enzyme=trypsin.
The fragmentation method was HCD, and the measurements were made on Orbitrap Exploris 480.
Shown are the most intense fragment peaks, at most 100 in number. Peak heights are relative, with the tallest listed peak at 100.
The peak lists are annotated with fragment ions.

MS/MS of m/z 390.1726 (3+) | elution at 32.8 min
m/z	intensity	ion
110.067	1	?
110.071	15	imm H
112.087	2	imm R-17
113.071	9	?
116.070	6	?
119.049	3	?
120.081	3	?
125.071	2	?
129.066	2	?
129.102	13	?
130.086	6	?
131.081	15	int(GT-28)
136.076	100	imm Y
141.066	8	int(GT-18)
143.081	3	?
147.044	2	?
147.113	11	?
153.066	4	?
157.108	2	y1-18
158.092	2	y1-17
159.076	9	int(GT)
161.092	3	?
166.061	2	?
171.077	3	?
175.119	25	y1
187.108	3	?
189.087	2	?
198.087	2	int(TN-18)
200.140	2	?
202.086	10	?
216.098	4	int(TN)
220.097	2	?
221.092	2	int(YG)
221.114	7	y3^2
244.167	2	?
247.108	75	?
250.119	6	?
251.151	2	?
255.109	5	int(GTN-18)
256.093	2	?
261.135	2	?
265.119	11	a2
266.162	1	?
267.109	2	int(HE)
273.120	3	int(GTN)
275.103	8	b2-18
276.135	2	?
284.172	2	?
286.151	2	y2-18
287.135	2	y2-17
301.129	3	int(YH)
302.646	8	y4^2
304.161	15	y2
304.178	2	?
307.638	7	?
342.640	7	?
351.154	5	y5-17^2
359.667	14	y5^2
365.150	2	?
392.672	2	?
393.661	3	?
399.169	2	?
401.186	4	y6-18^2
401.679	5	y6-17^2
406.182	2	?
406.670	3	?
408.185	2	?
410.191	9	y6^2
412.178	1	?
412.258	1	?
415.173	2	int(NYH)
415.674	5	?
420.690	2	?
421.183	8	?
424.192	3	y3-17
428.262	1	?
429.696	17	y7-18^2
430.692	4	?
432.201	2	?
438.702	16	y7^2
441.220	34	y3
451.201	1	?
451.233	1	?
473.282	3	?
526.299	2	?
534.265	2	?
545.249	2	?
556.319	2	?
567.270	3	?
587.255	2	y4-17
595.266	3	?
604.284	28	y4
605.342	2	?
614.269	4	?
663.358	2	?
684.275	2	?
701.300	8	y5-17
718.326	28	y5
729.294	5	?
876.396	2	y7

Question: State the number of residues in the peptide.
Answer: 9 residues in total.

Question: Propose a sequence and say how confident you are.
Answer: EYGTNYHER (near certain, 99%)

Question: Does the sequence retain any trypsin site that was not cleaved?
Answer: No site was missed.

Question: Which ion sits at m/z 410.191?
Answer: The signal at m/z 410.191 is annotated y6^2: the last 6 residues (TNYHER), charge 2+.

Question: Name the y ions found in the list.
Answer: y1, y2, y3, y4, y5, y6 and y7.